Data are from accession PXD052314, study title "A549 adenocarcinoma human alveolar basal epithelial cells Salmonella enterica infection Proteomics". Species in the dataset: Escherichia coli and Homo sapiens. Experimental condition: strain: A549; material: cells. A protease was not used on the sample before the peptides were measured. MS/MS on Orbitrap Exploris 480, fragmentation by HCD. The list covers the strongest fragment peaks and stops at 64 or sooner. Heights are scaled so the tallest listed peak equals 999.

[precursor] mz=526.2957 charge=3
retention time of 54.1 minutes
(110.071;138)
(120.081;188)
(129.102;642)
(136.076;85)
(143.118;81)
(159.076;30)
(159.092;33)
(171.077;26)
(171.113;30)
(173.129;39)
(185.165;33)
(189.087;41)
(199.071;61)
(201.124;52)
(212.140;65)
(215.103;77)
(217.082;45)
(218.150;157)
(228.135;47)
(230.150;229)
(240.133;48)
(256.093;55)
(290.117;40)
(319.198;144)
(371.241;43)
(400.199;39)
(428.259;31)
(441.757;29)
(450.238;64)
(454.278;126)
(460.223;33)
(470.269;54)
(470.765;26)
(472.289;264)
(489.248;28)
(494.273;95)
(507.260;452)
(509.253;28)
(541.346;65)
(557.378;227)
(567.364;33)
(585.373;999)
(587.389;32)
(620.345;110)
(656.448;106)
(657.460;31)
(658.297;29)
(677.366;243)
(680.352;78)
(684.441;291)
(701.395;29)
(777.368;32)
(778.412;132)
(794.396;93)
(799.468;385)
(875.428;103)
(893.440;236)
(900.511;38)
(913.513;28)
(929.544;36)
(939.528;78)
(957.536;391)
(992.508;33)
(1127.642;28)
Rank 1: RTLTIVDTGIGMTKA
Chance of being right: 50%
Alternatives: RTLTLVDTGIGMTKA 50%
These differ only by I and L, which have the same mass.
Neutral mass: 1575.865 Da
What each peak is under the best match:
143.118  int(GI-CO)
159.076  int(TG)
171.113  int(GI)
189.087  int(DT-CO)
199.071  int(DT-H2O)
201.124  y2-NH3
212.140  int(TK-H2O)
215.103  int(VD)
217.082  int(DT)
218.150  y2
228.135  b4-NH3^2+
230.150  int(TK)
290.117  int(GMT)
319.198  y3
371.241  b3
441.757  b8-H2O^2+
450.238  y4
454.278  b4-H2O
470.269  b9-H2O^2+
472.289  b4
489.248  y5-H2O
507.260  y5
557.378  a5
567.364  b5-H2O
585.373  b5
620.345  y6
656.448  a6
677.366  y7
684.441  b6
778.412  y8
799.468  b7
875.428  y9-H2O
893.440  y9
900.511  b8
929.544  a9
939.528  b9-H2O
957.536  b9
992.508  y10
1127.642  b11